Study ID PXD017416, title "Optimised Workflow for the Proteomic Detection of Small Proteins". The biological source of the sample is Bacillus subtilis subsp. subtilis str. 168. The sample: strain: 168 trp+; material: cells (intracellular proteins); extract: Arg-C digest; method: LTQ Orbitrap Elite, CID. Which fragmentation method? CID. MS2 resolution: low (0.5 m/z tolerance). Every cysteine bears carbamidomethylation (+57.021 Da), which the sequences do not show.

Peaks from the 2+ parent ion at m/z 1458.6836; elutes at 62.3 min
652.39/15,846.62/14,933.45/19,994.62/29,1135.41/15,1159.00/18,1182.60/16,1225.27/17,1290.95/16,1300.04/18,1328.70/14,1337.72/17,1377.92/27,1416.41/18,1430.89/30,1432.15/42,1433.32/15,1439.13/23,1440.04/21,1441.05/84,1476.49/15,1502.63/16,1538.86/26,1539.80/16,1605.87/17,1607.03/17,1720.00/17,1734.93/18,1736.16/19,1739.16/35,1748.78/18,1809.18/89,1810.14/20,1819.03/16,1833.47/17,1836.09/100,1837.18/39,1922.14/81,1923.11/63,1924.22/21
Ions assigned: 994.62 is y9 | 1377.92 is y13 | 1605.87 is y15 | 1734.93 is y16 | 1836.09 is y17 | 1182.60 is b11 | 1441.05 is b13 | 1739.16 is b16 | 1300.04 is b24^2+ | 846.62 is y8-17 | 1819.03 is y17-17 | 1607.03 is y15 isotope | 1837.18 is y17 isotope
Candidate sequences: {"SEEFSSTQ[+0.9840]AITEEVKAAIMSENTISNV": "possible", "SEEFSSTQAITEEVKAAIMSENTISNV selected as M+1": "possible"}
The extra dalton could be deamidation or an isotope peak.
Protein match: 3-isopropylmalate dehydrogenase (leuB, P05645)
Neutral mass: 2915.353 Da